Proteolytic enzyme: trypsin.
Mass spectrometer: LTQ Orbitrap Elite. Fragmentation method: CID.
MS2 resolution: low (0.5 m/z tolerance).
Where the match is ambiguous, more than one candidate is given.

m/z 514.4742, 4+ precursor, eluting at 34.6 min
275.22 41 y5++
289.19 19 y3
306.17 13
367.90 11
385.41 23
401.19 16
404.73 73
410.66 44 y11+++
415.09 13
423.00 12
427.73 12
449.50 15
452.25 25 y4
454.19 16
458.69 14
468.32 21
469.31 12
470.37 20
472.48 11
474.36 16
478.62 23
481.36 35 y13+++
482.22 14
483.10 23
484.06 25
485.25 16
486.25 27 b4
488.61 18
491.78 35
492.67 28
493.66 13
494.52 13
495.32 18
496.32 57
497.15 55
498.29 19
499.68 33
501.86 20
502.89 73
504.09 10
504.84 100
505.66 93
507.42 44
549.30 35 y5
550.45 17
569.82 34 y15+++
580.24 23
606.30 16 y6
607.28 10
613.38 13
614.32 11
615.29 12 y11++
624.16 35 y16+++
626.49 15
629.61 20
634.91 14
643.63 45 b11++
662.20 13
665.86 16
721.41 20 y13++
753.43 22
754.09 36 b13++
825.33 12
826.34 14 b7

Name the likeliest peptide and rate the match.
ANYHQPDEHGHYGPYGGR, 90%

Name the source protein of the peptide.
Tryptophan synthase beta chain (trpB, A0A1E7YR47), residues 2 to 19.

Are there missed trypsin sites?
No.